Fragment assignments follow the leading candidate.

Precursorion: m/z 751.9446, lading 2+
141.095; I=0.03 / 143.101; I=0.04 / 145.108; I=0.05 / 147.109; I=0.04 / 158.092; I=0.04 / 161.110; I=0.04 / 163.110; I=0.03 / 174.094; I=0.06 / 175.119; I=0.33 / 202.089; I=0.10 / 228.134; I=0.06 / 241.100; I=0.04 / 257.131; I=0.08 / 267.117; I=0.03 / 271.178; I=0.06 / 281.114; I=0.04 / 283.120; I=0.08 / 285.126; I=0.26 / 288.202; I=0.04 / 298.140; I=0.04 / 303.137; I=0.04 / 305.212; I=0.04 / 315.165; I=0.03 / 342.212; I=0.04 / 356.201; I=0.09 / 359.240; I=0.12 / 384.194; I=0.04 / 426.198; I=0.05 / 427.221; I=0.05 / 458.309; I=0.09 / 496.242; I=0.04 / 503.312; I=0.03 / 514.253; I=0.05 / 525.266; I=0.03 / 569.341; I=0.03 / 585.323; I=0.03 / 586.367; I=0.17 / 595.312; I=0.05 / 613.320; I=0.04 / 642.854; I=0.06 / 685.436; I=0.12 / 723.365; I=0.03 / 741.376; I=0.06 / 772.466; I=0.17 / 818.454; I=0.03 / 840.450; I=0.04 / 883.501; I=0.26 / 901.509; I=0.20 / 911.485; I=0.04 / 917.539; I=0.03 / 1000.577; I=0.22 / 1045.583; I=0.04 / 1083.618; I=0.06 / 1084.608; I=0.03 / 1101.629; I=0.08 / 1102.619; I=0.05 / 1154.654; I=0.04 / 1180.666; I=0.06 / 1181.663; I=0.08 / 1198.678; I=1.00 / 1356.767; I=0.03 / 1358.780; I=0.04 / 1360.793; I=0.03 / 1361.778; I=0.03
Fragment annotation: y1 = 175.119, y8-H2O = 883.501, y9 = 1000.577, y8 = 901.509, y5 = 586.367, y7 = 772.466, y6 = 685.436, y3 = 359.240, y4 = 458.309, y10 = 1101.629, y10-H2O = 1083.618, y2-NH3 = 271.178, internal-VQ = 228.134, y3-NH3 = 342.212, y1-NH3 = 158.092, y2 = 288.202, b7 = 1045.583, intact tag = 305.212, internal-SVQ = 315.165, y10-NH3 = 1084.608, y5-NH3 = 569.341, b5 = 818.454, b2 = 503.312
Top candidate: [iTRAQ8plex]-PTVESVQVALR
Est. probability: 99%
Modified residues: an iTRAQ 8-plex tag on the N-terminus
Formula: C59[13C]7H115N18[15N]O20
Calculated monoisotopic mass: 1501.8771 Da
Precursor error: -1.6 ppm
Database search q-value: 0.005
Protein: Uncharacterized protein (PTTT1_LOCUS37588, A0A8J9X4X0)
Position in protein: 162-172
Organism: Phaeodactylum tricornutum
Precursor neutral mass: 1501.875 Da

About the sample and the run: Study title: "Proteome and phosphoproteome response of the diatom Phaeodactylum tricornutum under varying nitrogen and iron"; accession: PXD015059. Organism(s): Phaeodactylum tricornutum. The digest was prepared with trypsin. Mass spectrometer used: LTQ Orbitrap Velos.